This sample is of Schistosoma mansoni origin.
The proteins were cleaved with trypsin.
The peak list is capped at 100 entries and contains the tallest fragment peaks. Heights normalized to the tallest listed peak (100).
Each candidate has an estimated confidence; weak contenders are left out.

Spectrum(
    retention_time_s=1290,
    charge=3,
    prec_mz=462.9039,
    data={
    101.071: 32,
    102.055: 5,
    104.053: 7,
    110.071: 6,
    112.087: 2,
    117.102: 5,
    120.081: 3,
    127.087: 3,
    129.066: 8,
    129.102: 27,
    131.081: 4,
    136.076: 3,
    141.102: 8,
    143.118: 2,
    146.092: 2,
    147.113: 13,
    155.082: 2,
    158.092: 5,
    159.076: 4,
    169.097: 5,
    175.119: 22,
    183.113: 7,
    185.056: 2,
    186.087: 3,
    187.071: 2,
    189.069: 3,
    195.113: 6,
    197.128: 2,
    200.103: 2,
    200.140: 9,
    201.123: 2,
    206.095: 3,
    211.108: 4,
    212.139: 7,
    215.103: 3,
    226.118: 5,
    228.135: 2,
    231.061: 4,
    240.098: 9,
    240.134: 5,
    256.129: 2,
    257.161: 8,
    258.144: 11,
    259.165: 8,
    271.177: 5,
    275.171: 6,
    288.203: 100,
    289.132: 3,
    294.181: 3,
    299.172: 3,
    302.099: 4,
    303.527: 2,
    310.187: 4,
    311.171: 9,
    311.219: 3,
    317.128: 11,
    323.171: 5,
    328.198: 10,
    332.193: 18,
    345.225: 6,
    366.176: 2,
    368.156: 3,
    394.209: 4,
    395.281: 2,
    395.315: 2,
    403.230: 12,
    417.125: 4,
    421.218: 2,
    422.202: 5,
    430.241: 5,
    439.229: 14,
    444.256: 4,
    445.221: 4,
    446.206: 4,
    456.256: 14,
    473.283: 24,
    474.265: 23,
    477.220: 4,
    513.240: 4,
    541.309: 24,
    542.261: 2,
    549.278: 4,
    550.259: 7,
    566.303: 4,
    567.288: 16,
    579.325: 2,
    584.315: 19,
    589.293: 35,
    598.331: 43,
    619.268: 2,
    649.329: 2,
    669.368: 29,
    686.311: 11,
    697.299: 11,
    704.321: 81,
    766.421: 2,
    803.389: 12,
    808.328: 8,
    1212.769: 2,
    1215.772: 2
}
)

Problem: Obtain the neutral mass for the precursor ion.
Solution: A neutral mass of 1385.690 Da follows from (m/z − 1.00728) × 3.

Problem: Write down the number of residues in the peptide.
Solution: It has 12 residues.

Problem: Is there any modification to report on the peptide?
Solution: No, nothing to report.

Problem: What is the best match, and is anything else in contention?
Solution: KAQQQVDDADLR
ID confidence: high

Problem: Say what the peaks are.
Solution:
175.119: y1
288.203: y2
403.230: y3
474.265: y4
589.293: y5
704.321: y6
803.389: y7
200.140: b2
328.198: b3
456.256: b4
584.315: b5
550.259: b10^2+
158.092: y1-17
271.177: y2-17
686.311: y6-18
183.113: b2-17
310.187: b3-18
311.171: b3-17
439.229: b4-17
566.303: b5-18
567.288: b5-17
159.076: internal DA-28
187.071: internal DA
200.103: internal AQ
215.103: internal VD
228.135: internal QV
231.061: internal DD
302.099: internal DDA
417.125: internal DDAD
101.071: imm(Q)
112.087: imm(R-17)

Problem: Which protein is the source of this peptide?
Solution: Paramyosin (A0A3Q0KEE5), residues 821 to 832.

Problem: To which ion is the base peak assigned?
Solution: m/z 288.203 is labelled y2, which refers to the last 2 residues (LR), charge 1+.

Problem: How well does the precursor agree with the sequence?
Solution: The mass error is 0.0 ppm, as the calculated m/z is 462.9039.